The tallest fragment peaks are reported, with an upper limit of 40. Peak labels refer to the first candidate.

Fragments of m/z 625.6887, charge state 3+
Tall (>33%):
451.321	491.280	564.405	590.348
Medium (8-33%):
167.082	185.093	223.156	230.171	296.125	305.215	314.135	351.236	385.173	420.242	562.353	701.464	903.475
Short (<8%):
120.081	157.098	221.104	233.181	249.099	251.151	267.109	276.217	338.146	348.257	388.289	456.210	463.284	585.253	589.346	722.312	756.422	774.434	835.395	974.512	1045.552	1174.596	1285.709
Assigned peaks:
590.348 → b3
451.321 → y1
491.280 → b2
564.405 → y2
420.242 → b1
562.353 → a3
701.464 → y3
296.125 → int(PSE-H2O)
314.135 → int(PSE)
305.215 → tag ion
351.236 → y3++
903.475 → b6
167.082 → int(PS-H2O)
185.093 → int(PS)
223.156 → int(HL-CO)
385.173 → int(PSEA)
251.151 → int(HL)
267.109 → int(EH)
1174.596 → b9
1285.709 → y9
585.253 → int(PSEAAE)
249.099 → int(EH-H2O)
774.434 → b5
974.512 → b7
463.284 → a2
756.422 → b5-H2O
338.146 → int(AEH)
456.210 → int(PSEAA)
157.098 → int(PS-CO)
1045.552 → b8
Peptide call: [TMTpro]-DAVPSEAAEHLK[TMTpro]
Certainty: 99%
Formula: C70[13C]14H137N17[15N]4O26; Matched intensity: 89%; Precursor neutral mass: 1874.044 Da; Stretches of unproven order: P4-S5

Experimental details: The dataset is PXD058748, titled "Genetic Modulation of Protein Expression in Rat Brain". In terms of species, the sample is from Rattus norvegicus. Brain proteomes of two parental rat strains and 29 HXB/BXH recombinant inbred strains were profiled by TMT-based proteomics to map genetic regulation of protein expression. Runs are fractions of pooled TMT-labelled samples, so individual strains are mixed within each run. Digestion protease: trypsin. Peptides were fragmented with HCD and the spectra were recorded on Orbitrap Fusion.